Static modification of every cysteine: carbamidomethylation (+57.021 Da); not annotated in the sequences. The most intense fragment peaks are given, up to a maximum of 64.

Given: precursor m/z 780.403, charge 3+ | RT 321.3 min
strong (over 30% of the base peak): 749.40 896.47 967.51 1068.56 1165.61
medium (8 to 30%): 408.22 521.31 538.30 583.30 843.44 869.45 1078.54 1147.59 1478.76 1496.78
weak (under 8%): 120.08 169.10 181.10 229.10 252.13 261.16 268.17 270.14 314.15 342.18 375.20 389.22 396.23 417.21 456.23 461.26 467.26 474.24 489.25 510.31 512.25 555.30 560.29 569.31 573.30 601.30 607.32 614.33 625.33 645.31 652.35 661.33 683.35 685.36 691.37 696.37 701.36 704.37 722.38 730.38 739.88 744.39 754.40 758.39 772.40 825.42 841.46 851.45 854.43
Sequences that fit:
1. SAFPAVQAAPSFPTAFPMIFGGK (confidence 0.99)
PTMs: none; Elemental formula: C112H163N25O28S; Theoretical neutral mass: 2338.1820 Da; Explained intensity: 82%; Backbone bonds with an ion: 14 of 22; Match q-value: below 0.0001; Residues the ladder does not order: S1-A5, P10-F12, G21-K23
Identified fragments: {"y3+": 261.16, "y4+": 408.22, "y5+": 521.31, "y6+": 652.35, "y7+": 749.40, "y7++": 375.20, "y8+": 896.47, "y9+": 967.51, "y10+": 1068.56, "y11+": 1165.61, "y11++": 583.30, "y14+": 1496.78, "b5+": 474.24, "b6+": 573.30, "b7+": 701.36, "b8+": 772.40, "b9+": 843.44, "y11-H2O+": 1147.59, "y14-H2O+": 1478.76, "y14-H2O++": 739.88, "b5-H2O+": 456.23, "b6-H2O+": 555.30, "b7-H2O+": 683.35, "b8-H2O+": 754.40, "b9-H2O+": 825.42, "int(PA)": 169.10, "int(PM)": 229.10, "int(PTA-H2O)": 252.13, "int(PAV)": 268.17, "int(PTA)": 270.14, "int(PMI)": 342.18, "int(PAVQ)": 396.23, "int(FPTA)": 417.21, "int(PAVQA)": 467.26, "int(FPMI)": 489.25, "int(PAVQAA)": 538.30, "int(PSFPTA)": 601.30, "Imm-F": 120.08}

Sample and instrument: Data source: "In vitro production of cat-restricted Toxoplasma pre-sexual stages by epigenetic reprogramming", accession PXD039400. The study covers Homo sapiens and Toxoplasma gondii RH. The sample: strain: RH AP2XII-1 mAID / AP2XI-2 mAID; material: infected human foreskin fibroblast cells; genotype: AP2XII-1 and AP2XI-2 conditional double knockdown (auxin-inducible degron); treatment: indole-3-acetic acid (AP2 depletion); time: 48 h; medium: DMEM with 10% fetal bovine serum. Cleavage enzyme: trypsin. The mass spectrometer was Q Exactive HF.